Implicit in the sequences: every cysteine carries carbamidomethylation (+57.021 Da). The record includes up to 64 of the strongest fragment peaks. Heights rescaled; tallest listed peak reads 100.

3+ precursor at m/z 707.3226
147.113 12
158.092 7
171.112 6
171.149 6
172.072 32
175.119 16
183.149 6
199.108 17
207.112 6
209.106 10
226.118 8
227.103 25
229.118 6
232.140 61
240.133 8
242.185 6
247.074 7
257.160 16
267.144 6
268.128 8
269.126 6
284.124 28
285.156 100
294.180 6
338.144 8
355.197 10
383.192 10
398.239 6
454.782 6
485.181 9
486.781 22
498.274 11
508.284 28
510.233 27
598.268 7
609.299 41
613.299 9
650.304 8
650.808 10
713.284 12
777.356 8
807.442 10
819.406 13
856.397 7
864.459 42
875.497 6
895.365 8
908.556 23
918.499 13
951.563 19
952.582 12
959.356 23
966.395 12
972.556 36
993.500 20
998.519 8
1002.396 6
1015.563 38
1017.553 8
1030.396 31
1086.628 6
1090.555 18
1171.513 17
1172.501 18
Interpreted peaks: 175.12 (y1), 232.14 (y2), 510.23 (y4), 609.30 (y5), 807.44 (y7), 864.46 (y8), 993.50 (y9), 1090.56 (y10), 209.11 (b2), 338.14 (b3), 485.18 (b4), 598.27 (b5), 713.28 (b6), 959.36 (b8), 1030.40 (b9), 158.09 (y1-17), 895.37 (b8-64), 966.40 (b9-64), 1002.40 (a9), 284.12 (internal-DAP), 383.19 (internal-PEGV)
Match: AHEM[+15.9949]IDMDAPEGVVVYDGR, probability 99%
PTMs: oxidation on M4
Elemental formula: C89H138N24O32S2
Monoisotopic mass: 2118.9350 Da
Precursor mass error: +5.2 ppm
Intensity explained: 39%
Bond coverage: 14 of 18
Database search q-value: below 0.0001
Taxon: Dreissena polymorpha
Measured neutral mass: 2118.946 Da

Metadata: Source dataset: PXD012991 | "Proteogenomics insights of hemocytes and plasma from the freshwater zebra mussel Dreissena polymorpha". The origin of the sample is Dreissena polymorpha. The digest was prepared with trypsin. The peptides were measured on Q Exactive.